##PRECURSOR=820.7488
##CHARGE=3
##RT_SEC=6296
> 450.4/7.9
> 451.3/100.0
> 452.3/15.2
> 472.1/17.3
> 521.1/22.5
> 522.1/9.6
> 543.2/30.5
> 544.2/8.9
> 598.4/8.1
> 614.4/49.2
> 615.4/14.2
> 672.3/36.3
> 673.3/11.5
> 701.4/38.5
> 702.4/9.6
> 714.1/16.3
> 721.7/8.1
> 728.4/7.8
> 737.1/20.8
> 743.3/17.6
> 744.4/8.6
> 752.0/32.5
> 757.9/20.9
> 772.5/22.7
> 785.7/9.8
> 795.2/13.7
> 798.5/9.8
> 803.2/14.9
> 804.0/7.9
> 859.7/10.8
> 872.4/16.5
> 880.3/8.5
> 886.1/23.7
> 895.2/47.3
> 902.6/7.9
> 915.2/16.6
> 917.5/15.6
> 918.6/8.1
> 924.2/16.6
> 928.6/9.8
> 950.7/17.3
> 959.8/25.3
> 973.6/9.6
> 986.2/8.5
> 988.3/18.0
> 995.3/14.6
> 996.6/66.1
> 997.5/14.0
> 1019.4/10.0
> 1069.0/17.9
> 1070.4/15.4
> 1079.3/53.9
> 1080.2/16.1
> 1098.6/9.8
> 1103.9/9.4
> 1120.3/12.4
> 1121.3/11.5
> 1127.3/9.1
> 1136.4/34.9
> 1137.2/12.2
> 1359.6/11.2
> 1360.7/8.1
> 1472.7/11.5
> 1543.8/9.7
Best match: [+42.0106]-M[+15.9949]NPAAEAEFNILLATDSYK[+304.2071]
Reliability: 99%
Modifications: acetylation on the N-terminus, oxidation on M1 and a TMTpro tag on K19 | Monoisotopic mass: 2459.2215 Da | Mass error: +1.3 ppm | Matched intensity: 72% | Bond coverage: 14 of 18 | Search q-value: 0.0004
Assignments: y5-H2O++ = 450.4; y1 = 451.3; y1 13C = 452.3; b4 = 472.1; b5 = 543.2; b5 13C = 544.2; y2 = 614.4; y2 13C = 615.4; b6 = 672.3; b6 13C = 673.3; y3 = 701.4; y3 13C = 702.4; y10++ = 721.7; b13++ = 737.1; b7 = 743.3; b7 13C = 744.4; b14++ = 772.5; y11++ = 795.2; y12++ = 859.7; b8 = 872.4; b16++ = 880.3; y13-H2O++ = 886.1; y13++ = 895.2; y5 = 917.5; y5 13C = 918.6; b17++ = 924.2; y14-H2O++ = 950.7; y14++ = 959.8; y15-H2O++ = 986.2; y15++ = 995.3; b18-H2O++ = 996.6; b9 = 1019.4; y17++ = 1079.3; y18-H2O++ = 1127.3; y18++ = 1136.4; b12 = 1359.6; b12 13C = 1360.7; b13 = 1472.7; b14 = 1543.8

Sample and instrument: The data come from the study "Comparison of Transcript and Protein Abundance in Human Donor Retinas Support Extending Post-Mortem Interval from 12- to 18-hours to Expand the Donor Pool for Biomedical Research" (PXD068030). The origin of the sample is Homo sapiens. Experimental condition: material: retina (macular punch inferior to fovea); mixed in multiplex: post-mortem interval 12 h and 18 h, 7 donors; fraction: high pH fraction 22% acetonitrile. For digestion, trypsin was used. How were the spectra acquired? On Orbitrap Eclipse, using CID. Low-resolution MS/MS; allow 0.5 m/z on fragment masses.